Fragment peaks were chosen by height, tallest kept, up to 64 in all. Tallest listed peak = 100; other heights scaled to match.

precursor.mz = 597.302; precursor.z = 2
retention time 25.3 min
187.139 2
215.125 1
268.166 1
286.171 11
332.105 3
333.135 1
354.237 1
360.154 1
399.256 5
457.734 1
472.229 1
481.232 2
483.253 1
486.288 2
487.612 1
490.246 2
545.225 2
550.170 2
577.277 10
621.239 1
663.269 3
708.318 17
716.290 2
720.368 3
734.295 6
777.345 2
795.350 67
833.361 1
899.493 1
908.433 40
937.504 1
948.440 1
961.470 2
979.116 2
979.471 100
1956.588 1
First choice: TLALSMSEDVK (99%)
Mods: none
Matched intensity: 87%
Protein: Aminopeptidase (PDIGIT_LOCUS14916, A0A9W4USV9)
Position in protein: 868-878
Order not fixed by the main ion series: T1-L2, E8-K11
Peak annotations:
187.139 2 ?
215.125 1 ?
268.166 1 b3-H2O
286.171 11 b3
332.105 3 SED internal
333.135 1 ?
354.237 1 ?
360.154 1 ?
399.256 5 b4
457.734 1 ?
472.229 1 ?
481.232 2 y9-H2O 2+
483.253 1 ?
486.288 2 b5
487.612 1 ?
490.246 2 y4
545.225 2 ?
550.170 2 ?
577.277 10 y5
621.239 1 ?
663.269 3 ?
708.318 17 y6
716.290 2 ?
720.368 3 ?
734.295 6 ?
777.345 2 y7-H2O
795.350 67 y7
833.361 1 ?
899.493 1 ?
908.433 40 y8
937.504 1 ?
948.440 1 ?
961.470 2 y9-H2O
979.116 2 ?
979.471 100 y9
1956.588 1 ?

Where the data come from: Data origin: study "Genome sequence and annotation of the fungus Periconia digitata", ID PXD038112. The analysed material came from Periconia digitata. Sample conditions: strain: Y3 (CNCM I-4278); material: mycelium. Enzymatic digestion was performed using trypsin. The peptides were measured on timsTOF Pro.